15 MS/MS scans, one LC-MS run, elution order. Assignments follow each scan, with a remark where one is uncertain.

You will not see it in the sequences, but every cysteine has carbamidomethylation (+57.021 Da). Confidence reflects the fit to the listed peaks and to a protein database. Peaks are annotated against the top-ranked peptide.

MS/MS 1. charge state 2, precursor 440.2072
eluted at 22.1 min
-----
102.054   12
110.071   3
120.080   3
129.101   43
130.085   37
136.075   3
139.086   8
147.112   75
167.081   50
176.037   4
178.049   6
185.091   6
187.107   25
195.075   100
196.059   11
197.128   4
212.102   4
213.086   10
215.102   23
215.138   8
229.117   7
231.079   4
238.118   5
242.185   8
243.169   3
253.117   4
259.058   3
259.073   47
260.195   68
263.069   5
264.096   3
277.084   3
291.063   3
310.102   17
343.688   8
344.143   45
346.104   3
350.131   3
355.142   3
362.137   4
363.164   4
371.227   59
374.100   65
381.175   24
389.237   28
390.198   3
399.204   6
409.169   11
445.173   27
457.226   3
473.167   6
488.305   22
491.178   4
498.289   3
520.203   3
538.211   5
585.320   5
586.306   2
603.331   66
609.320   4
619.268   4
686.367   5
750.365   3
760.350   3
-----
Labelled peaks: y1 (147.112) | y2 (260.195) | y5 (603.331) | b3-H2O (374.100) | y3-H2O (371.227) | b2-H2O (259.073) | DVE internal (344.143) | y1-H2O (129.101) | y1-NH3 (130.085) | y3 (389.237) | DV-CO internal (187.107) | DV internal (215.102) | y4 (488.305) | a1 (102.054) | b2-CH4SO (213.086) | y2-H2O (242.185) | VE internal (229.117) | b4-H2O (473.167) | M(ox)D internal (263.069) | y5-H2O (585.320) | y6-CH4SO (686.367) | b4 (491.178) | M(ox)DV internal (362.137) | b2 (277.084) | y6 (750.365) | DVEI internal (457.226) | y2-NH3 (243.169) | y5-NH3 (586.306)
Peptide: EM(ox)DVEIK, 99%

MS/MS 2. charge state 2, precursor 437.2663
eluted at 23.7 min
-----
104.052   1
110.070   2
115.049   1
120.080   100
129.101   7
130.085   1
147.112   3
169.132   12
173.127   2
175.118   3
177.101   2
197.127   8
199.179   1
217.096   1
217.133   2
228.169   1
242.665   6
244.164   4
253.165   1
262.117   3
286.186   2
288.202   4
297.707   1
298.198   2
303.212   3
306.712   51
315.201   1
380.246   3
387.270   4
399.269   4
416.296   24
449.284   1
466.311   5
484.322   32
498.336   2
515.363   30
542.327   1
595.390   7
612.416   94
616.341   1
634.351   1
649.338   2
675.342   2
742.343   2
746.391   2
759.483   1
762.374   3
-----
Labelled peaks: F immonium (120.080) | y5 (612.416) | y5²⁺ (306.712) | y4 (515.363) | y3 (416.296) | PV-CO internal (169.132) | PV internal (197.127) | y5-NH3 (595.390) | y1-H2O (129.101) | PVIR internal (466.311) | y3-NH3 (399.269) | y2 (303.212) | b3 (262.117) | y6²⁺ (380.246) | y1 (147.112) | y2-NH3 (286.186) | y4-NH3 (498.336) | y5-NH3²⁺ (298.198) | y6 (759.483) | y1-NH3 (130.085) | b2 (115.049)
Peptide: GGFPVIRK, 99%

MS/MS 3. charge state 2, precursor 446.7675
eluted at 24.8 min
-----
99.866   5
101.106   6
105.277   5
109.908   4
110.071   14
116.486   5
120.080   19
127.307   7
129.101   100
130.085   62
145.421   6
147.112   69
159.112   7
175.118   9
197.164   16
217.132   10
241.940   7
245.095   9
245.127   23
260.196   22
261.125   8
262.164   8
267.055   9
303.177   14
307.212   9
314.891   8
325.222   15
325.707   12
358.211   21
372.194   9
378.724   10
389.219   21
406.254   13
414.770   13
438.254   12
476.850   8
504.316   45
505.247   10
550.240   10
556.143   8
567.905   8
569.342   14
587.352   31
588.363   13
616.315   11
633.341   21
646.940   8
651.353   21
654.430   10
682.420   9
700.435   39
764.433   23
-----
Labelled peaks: y1-H2O (129.101) | y1 (147.112) | y1-NH3 (130.085) | y4 (504.316) | y6-CH4SO (700.435) | y5-CH4SO (587.352) | y6 (764.433) | y2 (260.196) | PFL internal (358.211) | b3 (389.219) | y5 (651.353) | b5 (633.341) | F immonium (120.080) | b3-CH4SO (325.222) | b5-CH4SO (569.342) | precursor-CH4SO²⁺ (414.770) | precursor-NH3²⁺ (438.254) | b5-NH3 (616.315) | LM(ox)PF internal (505.247) | b3-NH3 (372.194) | a1 (101.106)
Peptide: KLM(ox)PFLK, 99%

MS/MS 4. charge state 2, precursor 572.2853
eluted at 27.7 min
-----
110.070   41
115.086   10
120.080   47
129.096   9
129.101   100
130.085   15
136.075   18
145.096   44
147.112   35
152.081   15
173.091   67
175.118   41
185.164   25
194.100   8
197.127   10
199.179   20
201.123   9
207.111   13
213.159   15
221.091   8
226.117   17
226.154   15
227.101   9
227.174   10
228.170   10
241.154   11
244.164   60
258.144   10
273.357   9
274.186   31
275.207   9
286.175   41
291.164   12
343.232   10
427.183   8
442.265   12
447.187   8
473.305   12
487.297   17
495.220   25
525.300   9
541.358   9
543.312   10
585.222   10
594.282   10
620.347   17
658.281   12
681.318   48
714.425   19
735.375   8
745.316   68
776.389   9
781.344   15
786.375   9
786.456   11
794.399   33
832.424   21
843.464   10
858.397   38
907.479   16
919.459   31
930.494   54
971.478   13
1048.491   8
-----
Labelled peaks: y1-H2O (129.101) | y7 (745.316) | b2 (173.091) | y7-CH4SO (681.318) | a2 (145.096) | b3 (286.175) | y8 (858.397) | y1 (147.112) | y8-CH4SO (794.399) | y5 (495.220) | Y immonium (136.075) | y9-CH4SO (907.479) | y1-NH3 (130.085) | y9 (971.478) | y3 (291.164) | y6 (658.281) | y6-CH4SO (594.282)
Peptide: TALLSYGM(ox)SGK, 99%

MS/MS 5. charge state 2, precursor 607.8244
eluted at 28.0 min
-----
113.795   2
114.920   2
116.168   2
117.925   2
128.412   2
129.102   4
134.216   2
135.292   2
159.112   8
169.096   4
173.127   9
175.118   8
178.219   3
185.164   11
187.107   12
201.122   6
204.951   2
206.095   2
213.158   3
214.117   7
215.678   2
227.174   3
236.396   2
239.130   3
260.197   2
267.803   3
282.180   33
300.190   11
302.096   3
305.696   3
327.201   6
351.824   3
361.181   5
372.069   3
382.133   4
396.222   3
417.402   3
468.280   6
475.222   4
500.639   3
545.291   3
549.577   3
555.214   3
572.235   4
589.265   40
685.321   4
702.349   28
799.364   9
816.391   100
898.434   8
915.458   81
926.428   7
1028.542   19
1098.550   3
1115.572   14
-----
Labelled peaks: y7 (816.391) | y8 (915.458) | y5 (589.265) | b3-H2O (282.180) | y6 (702.349) | y9 (1028.542) | y10 (1115.572) | b2 (187.107) | b3 (300.190) | IV-CO internal (185.164) | y7-NH3 (799.364) | SI-CO internal (173.127) | a2 (159.112) | y8-NH3 (898.434) | y1 (175.118) | VN internal (214.117) | SI internal (201.122) | IVN internal (327.201) | y3 (361.181) | y4 (475.222) | y6-NH3 (685.321) | y5-NH3 (572.235) | b2-H2O (169.096) | IV internal (213.158) | y10-NH3 (1098.550)
Peptide: VSIVNINNGER, 99%

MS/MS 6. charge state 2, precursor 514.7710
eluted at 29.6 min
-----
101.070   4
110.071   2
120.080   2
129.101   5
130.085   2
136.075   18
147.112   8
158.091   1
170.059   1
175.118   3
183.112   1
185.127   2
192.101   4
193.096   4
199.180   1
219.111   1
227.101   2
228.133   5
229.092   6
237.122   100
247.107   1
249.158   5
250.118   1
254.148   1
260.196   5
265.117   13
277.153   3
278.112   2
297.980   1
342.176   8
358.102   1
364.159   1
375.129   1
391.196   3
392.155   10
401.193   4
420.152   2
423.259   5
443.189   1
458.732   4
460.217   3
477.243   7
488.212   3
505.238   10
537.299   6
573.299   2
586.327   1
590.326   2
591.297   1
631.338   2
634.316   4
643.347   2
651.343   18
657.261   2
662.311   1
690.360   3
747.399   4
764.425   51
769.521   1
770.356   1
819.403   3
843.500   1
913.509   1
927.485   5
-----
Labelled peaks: a2 (237.122) | y6 (764.425) | Y immonium (136.075) | y5 (651.343) | b2 (265.117) | YLNN internal (505.238) | NNY internal (392.155) | LNN internal (342.176) | y1 (147.112) | NN internal (229.092) | y4 (537.299) | y3 (423.259) | y2 (260.196) | YL-CO internal (249.158) | y7 (927.485) | LN internal (228.133) | y1-H2O (129.101) | y5-NH3 (634.316) | y6-NH3 (747.399) | YLN internal (391.196) | YL internal (277.153) | y1-NH3 (130.085) | NY internal (278.112) | NY-CO internal (250.118) | b2-H2O (247.107)
Peptide: TYLNNYLK, 99%

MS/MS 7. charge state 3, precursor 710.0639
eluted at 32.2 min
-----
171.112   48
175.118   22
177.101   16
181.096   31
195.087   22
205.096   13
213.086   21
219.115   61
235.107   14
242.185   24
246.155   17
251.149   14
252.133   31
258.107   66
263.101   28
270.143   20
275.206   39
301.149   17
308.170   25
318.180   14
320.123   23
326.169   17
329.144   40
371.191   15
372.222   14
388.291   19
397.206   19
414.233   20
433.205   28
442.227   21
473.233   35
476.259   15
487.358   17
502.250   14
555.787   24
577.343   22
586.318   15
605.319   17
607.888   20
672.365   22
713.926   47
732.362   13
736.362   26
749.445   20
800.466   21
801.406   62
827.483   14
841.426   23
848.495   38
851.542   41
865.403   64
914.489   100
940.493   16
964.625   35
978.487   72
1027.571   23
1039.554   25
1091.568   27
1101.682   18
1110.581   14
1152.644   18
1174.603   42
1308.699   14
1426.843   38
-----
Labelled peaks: b2 (171.112) | y13²⁺ (713.926) | y8 (851.542) | y2 (275.206) | y13 (1426.843) | y16²⁺ (848.495) | y9 (964.625) | PTA-H2O internal (252.133) | b4 (433.205) | b14²⁺ (736.362) | HLG internal (308.170) | GFD internal (320.123) | PTA internal (270.143) | y11²⁺ (607.888) | y14²⁺ (749.445) | y3 (388.291) | APDL internal (397.206) | y10 (1101.682) | PDL internal (326.169) | y4 (487.358) | b3 (318.180)
Peptide: LGFDPTAPDLHLGHAVVLKK, 99%

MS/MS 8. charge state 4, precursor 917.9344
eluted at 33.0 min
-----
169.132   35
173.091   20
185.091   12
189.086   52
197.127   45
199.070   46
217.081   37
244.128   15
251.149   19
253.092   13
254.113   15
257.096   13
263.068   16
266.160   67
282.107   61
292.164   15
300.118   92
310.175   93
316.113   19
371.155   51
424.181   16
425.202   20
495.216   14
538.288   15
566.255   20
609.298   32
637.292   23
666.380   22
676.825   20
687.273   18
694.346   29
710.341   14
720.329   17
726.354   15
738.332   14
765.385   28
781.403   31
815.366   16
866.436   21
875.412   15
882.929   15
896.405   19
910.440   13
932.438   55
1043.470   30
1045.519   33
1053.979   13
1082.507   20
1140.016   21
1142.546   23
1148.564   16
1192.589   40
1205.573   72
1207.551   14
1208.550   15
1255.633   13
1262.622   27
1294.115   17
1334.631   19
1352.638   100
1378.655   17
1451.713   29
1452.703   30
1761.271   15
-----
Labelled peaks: y11 (1352.638) | y2 (310.175) | b3-H2O (300.118) | y10 (1205.573) | HK internal (266.160) | a2 (189.086) | b4-H2O (371.155) | b2-H2O (199.070) | PV internal (197.127) | b2 (217.081) | PV-CO internal (169.132) | y6 (781.403) | y17-H2O²⁺ (1043.470) | y12 (1451.713) | y5 (666.380) | y11²⁺ (676.825) | TA internal (173.091) | b10 (1082.507) | y3 (425.202) | y11-H2O (1334.631) | AED internal (316.113) | IH internal (251.149) | y22²⁺ (1294.115) | DM(ox) internal (263.068) | y9 (1148.564) | DK internal (244.128) | y2-H2O (292.164) | y4 (538.288) | y12²⁺ (726.354) | EDIH internal (495.216) | HD internal (253.092)
Peptide: DTTAAEDIHKPVISSNYDM(ox)LVFGTEHDKLDYK, 90%

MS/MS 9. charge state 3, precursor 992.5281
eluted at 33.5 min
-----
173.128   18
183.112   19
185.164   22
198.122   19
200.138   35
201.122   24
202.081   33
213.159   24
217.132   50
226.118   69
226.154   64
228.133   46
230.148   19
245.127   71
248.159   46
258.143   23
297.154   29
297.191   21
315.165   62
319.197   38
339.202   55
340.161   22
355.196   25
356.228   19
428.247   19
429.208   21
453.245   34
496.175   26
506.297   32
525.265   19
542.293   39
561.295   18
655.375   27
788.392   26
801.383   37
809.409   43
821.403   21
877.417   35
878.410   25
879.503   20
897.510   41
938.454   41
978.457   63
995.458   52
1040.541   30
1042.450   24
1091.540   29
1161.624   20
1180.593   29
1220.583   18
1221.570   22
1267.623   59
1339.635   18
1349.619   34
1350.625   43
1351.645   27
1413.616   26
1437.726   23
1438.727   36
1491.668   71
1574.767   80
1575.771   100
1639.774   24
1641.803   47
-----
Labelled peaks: b3 (315.165) | y11 (1267.623) | PQI internal (339.202) | y15 (1641.803) | y2 (248.159) | y7 (809.409) | y8 (938.454) | b8 (897.510) | b5 (542.293) | y3 (319.197) | y13+i (1438.727) | NPQI internal (453.245) | b3-H2O (297.154) | y10 (1180.593) | b6 (655.375) | b2 (201.122) | y13 (1437.726) | GIS internal (258.143) | NPQ internal (340.161) | SNLN internal (429.208) | y15²⁺ (821.403) | b8-H2O (879.503) | b2-H2O (183.112) | b5-NH3 (525.265) | y2-H2O (230.148) | NLK internal (356.228) | b4 (428.247) | a2 (173.128) | y5 (561.295)
Peptide: ISNLNLKNPQIVGFGISNKETFNQATK, 99%

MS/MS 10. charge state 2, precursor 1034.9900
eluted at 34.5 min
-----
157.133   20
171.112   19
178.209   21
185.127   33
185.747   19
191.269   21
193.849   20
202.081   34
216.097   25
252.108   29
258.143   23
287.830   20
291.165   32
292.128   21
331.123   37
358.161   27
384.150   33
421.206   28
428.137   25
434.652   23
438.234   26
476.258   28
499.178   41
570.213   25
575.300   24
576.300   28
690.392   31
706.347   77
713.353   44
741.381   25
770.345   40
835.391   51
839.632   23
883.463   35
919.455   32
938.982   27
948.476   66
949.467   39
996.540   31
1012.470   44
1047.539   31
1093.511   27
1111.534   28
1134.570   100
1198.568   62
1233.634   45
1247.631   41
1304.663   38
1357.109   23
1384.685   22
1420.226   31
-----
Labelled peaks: y10-CH4SO (1134.570) | y6-CH4SO (706.347) | y8-CH4SO (948.476) | y10 (1198.568) | y7-CH4SO (835.391) | y11-CH4SO (1233.634) | y8 (1012.470) | y6 (770.345) | b2 (185.127) | y9-CH4SO (1047.539) | y9 (1111.534) | y3-NH3 (421.206) | y3 (438.234) | a2 (157.133)
Peptide: IAADDNTAVSVLEGM(ox)QQYK, 90%

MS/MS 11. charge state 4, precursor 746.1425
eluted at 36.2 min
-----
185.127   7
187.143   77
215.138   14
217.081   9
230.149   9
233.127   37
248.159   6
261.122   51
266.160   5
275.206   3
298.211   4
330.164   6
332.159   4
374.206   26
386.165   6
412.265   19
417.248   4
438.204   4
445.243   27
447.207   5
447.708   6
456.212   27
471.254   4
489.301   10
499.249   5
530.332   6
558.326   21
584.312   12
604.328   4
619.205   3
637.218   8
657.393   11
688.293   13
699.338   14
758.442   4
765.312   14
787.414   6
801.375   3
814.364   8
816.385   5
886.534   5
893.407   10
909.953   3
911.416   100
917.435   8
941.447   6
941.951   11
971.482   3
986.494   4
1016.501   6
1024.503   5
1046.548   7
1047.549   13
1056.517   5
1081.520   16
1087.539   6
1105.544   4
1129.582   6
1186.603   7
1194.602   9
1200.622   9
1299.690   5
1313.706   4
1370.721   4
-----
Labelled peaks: y8 (911.416) | a2 (187.143) | PY internal (261.122) | PY-CO internal (233.127) | y8²⁺ (456.212) | PYIA internal (445.243) | LPY internal (374.206) | PYIAL internal (558.326) | y3 (412.265) | y10 (1081.520) | b2 (215.138) | y6 (699.338) | y5 (584.312) | PYIALV internal (657.393) | y18²⁺+i (941.951) | y8-H2O (893.407) | y11 (1194.602) | TK internal (230.149) | y7 (814.364) | PDDGDH internal (637.218) | IA internal (185.127) | y18²⁺ (941.447) | y8-H2O²⁺+i (447.708) | y8-H2O²⁺ (447.207) | HK internal (266.160) | y9 (1024.503) | GDHK internal (438.204) | y21²⁺ (1105.544) | IAL internal (298.211) | y2 (275.206)
Peptide: TLPYIALVTKPGVTM(ox)ADLGIPDDGDHKK, 90%

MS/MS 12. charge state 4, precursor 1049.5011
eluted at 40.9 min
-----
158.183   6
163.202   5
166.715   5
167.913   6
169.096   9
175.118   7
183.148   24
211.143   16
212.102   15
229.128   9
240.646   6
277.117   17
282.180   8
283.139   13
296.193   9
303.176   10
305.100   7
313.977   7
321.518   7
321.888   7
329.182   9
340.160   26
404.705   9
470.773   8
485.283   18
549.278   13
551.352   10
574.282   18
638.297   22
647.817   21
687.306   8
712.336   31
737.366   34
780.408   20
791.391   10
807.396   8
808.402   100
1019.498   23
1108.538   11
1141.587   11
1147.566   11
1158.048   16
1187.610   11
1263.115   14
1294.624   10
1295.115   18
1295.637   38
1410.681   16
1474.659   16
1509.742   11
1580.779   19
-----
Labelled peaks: b7 (808.402) | b6 (737.366) | b12²⁺ (712.336) | PNQ internal (340.160) | PI-CO internal (183.148) | b9 (1019.498) | b5 (638.297) | b11²⁺ (647.817) | a7 (780.408) | y14-CH4SO (1580.779) | y4-CH4SO (485.283) | b10²⁺ (574.282) | FE internal (277.117) | y12 (1474.659) | PI internal (211.143) | y12-CH4SO (1410.681) | PN internal (212.102) | APN internal (283.139) | y4 (549.278) | y13-CH4SO (1509.742) | y9 (1108.538) | b10 (1147.566) | b11 (1294.624) | y2 (303.176) | TNL internal (329.182) | b7²⁺ (404.705) | AP internal (169.096) | LAP internal (282.180) | y1 (175.118)
Peptide: TRHNEVAPNQFELAPIFEETNLAVDHNSLLMDVM(ox)QR, 80% / TRHNEVAPNQFELAPIFEETNLAVDHNSLLM(ox)DVMQR, 10%
The site of the modification is ambiguous.

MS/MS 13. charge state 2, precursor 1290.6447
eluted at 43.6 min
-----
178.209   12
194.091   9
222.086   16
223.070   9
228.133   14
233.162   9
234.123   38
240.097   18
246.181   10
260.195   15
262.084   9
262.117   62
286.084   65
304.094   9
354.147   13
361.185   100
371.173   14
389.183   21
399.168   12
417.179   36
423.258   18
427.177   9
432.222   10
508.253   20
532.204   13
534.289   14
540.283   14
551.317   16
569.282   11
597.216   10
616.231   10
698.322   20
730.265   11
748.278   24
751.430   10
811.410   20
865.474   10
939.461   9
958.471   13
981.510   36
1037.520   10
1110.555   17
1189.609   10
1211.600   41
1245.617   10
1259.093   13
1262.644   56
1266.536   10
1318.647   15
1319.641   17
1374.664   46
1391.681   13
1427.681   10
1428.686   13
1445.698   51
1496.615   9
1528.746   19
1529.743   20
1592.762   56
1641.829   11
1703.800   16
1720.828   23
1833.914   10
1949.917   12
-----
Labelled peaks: b3 (361.185) | b2 (262.117) | y10 (1262.644) | y11-NH3 (1374.664) | a2 (234.123) | b4 (508.253) | b13 (1529.743) | y12 (1528.746) | y3 (423.258) | y18²⁺ (1110.555) | b11+i (1319.641) | y4 (551.317) | b11 (1318.647) | y2 (260.195) | VQ internal (228.133) | y4-NH3 (534.289) | y11 (1391.681) | y13 (1641.829) | FIGN internal (432.222) | b10 (1189.609) | y7 (865.474) | y6 (751.430) | y10-NH3 (1245.617) | b8 (939.461)
Peptide: NFVFIGNFLHEPNWNTVQYLK, 99%

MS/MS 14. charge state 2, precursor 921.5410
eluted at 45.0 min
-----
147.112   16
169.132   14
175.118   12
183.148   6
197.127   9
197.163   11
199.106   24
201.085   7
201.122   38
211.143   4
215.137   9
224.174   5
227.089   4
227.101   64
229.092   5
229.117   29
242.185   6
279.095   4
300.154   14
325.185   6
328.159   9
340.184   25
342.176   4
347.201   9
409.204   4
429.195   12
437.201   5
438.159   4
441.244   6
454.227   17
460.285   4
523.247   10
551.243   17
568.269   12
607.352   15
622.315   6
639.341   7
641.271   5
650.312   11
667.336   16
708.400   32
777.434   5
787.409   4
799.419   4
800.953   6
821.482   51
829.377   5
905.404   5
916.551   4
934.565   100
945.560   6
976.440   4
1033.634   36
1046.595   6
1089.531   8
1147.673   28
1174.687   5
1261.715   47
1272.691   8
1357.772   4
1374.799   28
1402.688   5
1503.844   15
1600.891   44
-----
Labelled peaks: y8 (934.565) | PE internal (227.101) | y7 (821.482) | y11 (1261.715) | y14 (1600.891) | y9 (1033.634) | y6 (708.400) | y12 (1374.799) | y10 (1147.673) | IPE internal (340.184) | PE-CO internal (199.106) | PELN internal (454.227) | PELNNV internal (667.336) | y13 (1503.844) | y5 (607.352) | y1 (175.118) | PELNN internal (568.269) | IT-H2O internal (197.127) | y3 (347.201) | IT internal (215.137) | NNV internal (328.159) | y14²⁺ (800.953) | b2 (242.185) | LNNV internal (441.244) | IP-CO internal (183.148) | b2-H2O (224.174) | NN internal (229.092) | y12-NH3 (1357.772) | y4 (460.285) | y8-H2O (916.551) | IP internal (211.143) | LNN internal (342.176)
Peptide: KIPELNNVIITFLTAR, 99%

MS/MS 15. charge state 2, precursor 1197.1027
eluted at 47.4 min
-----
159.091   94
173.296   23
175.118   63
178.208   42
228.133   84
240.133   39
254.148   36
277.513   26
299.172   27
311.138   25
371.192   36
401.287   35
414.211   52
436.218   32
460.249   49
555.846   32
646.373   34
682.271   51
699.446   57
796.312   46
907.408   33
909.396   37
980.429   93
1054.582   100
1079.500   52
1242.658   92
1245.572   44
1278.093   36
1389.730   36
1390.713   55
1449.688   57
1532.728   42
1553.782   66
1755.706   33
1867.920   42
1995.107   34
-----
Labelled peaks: y9 (1054.582) | W immonium (159.091) | y11 (1242.658) | b2 (228.133) | y1 (175.118) | y6 (699.446) | b3 (414.211) | y12 (1389.730) | y3 (401.287) | IAN internal (299.172)
Peptide: INWIANEYFSTPEEALNIIR, 90%

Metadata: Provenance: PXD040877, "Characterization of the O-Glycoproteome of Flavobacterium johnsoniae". Source species: Flavobacterium johnsoniae UW101. Sample conditions: strain: UW101; material: soluble fraction; extract: SDS-PAGE gel bands, trypsin digest. Peptides were generated by digestion with trypsin. Acquired on Orbitrap Fusion Lumos.